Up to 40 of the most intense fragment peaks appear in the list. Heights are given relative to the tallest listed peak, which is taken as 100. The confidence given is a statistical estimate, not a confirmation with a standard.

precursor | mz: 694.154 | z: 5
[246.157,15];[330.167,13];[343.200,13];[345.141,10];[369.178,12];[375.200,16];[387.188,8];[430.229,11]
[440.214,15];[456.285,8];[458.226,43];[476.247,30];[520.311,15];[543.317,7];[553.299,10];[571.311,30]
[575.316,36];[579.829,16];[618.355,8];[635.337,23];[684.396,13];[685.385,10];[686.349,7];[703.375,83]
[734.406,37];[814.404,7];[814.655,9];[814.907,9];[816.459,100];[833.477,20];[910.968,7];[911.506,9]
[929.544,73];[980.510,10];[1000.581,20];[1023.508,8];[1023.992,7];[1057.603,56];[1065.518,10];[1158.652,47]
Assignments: y5 = 520.311, y6 +D = 635.337, y7 +V = 734.406, y8 +V = 833.477, y9 +M[+15.9949] = 980.510
Putative peptide: VINDNFGIKEALMTTVHAMTATQM[+15.9949]VVDGTSKK (30%); else VINDNFGIKEALM[+15.9949]TTVHAMTATQMVVDGTSKK (15%); else VINDNFGIKEALMTTVHAM[+15.9949]TATQMVVDGTSKK (15%); else another sequence or form (40%)
Positional isomers that this scan does not fully resolve.
Apparently also in the isolation window: DITGALLQVTEAR (2+), giving y2 = 246.157, b3 = 330.167, y3 = 375.200, b4 = 387.188, b5 = 458.226, y4 = 476.247, b6 = 571.311, y5 = 575.316, b7 = 684.396, y6 = 703.375, y7 = 816.459, y8 = 929.544, y9 = 1000.581, y10 = 1057.603, y11 = 1158.652

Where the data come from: organism=Ectocarpus siliculosus. Recorded for this sample: strain: Ec32; material: histones from isolated nuclei; extract: acid-extracted histones, SDS-PAGE gel band, protease digest. Proteins were digested with trypsin. Fragmentation by HCD; spectra measured on Q Exactive HF-X.